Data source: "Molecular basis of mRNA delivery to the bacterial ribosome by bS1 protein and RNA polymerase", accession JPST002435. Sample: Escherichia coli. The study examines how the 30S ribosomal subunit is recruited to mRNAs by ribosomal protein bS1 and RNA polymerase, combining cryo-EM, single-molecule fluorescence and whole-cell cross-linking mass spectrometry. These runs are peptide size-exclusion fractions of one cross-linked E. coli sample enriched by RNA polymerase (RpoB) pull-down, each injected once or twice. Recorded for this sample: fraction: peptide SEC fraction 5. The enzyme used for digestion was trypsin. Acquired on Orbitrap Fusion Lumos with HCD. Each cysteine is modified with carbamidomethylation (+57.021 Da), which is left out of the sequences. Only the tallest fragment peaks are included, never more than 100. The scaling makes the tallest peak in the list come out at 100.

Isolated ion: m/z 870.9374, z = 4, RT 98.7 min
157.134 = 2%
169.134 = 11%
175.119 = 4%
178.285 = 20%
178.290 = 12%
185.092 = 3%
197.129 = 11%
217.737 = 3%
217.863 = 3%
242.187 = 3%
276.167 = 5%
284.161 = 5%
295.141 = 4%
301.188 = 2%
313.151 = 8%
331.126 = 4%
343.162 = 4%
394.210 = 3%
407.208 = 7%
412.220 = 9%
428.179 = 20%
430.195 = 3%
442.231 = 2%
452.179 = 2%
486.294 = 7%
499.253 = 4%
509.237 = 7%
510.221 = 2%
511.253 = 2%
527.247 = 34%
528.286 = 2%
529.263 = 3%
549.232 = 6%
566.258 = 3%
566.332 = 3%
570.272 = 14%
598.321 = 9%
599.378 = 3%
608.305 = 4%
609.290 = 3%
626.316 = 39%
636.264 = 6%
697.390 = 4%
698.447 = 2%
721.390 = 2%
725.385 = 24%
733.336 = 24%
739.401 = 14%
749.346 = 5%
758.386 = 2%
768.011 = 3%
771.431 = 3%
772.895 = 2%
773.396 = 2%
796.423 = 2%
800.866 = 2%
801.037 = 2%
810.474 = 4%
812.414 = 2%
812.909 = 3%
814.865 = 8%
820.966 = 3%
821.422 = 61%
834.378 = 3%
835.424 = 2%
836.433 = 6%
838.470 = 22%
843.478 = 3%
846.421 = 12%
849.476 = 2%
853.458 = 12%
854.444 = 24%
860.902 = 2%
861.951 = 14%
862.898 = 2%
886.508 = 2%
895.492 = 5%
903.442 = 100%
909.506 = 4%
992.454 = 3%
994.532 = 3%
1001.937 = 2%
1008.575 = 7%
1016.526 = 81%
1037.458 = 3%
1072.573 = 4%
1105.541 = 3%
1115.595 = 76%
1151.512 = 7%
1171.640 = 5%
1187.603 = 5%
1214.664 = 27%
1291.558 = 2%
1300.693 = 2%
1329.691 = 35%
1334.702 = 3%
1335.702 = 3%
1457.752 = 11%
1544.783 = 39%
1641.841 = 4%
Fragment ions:
486.294	y4
599.378	y5
698.447	y6
886.508	y8
1072.573	y10
1187.603	y11
1300.693	y12
994.532	y18++
834.378	b7
992.454	b9
242.187	y2-H2O
197.129	b2-H2O
1291.558	b12-H2O
Shortlist:
  ITDEMLMSASETLAQYSPLVLN(deam)GEGMVLPELK [90%]
PTMs: deamidation on N22
Formula: C152H250N34O52S3
Calculated mass: 3479.7125 Da
Precursor error: +2.3 ppm
Bonds covered: 10 of 31
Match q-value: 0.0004
Organism: Escherichia coli
Measured neutral mass: 3479.720 Da